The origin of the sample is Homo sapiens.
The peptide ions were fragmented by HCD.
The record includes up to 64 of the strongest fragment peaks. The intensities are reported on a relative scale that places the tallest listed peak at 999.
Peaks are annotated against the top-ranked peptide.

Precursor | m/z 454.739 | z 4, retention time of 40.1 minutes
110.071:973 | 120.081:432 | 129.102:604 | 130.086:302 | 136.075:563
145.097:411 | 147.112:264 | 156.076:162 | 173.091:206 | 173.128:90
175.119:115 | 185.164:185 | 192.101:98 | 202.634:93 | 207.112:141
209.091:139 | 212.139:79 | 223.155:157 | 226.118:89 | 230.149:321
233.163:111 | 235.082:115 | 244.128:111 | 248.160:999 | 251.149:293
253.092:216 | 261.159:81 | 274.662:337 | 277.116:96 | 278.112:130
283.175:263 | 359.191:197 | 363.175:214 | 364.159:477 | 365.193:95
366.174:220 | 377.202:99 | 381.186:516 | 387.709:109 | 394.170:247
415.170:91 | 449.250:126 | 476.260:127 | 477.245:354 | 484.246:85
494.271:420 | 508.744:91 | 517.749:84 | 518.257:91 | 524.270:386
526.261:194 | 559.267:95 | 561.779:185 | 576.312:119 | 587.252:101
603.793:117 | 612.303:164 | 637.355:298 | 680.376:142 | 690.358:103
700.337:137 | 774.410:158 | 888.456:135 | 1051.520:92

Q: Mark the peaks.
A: y1 +K at 147.11; y2 +T at 248.16; y3 +E at 377.20; y4 +F at 524.27; y5 +L at 637.36; y6 +H at 774.41; y6 2+ at 387.71; y7 +N at 888.46; y8 +Y at 1051.52; y8 2+ at 526.26; y9 2+ +A at 561.78; y10 2+ +T at 612.30; b2 +KD at 244.13; b3 +H at 381.19; b4 +L at 494.27; y1-H2O at 129.10; y1-NH3 at 130.09; y2-H2O at 230.15; y3-H2O at 359.19; y8-NH3 2+ at 517.75; y10-NH3 2+ at 603.79; b2-H2O at 226.12; b3-H2O at 363.18; b3-NH3 at 364.16; b4-H2O at 476.26; b4-NH3 at 477.25; b5-NH3 at 576.31; internal TA-CO at 145.10; internal TA at 173.09; internal HL-CO at 223.16; internal LF-CO at 233.16; internal HL at 251.15; internal DH at 253.09; internal LF at 261.16; internal FE at 277.12; internal YN at 278.11; internal NHL at 365.19; internal DHL at 366.17; internal YNH at 415.17; immonium H at 110.07; immonium F at 120.08; immonium Y at 136.08

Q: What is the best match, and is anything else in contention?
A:
1. KDHLVTAYNHLFETK (almost certain)

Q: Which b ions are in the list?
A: b2, b3 and b4.

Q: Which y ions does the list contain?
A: y1, y2, y3, y4, y5, y6, y7, y8, y9 and y10.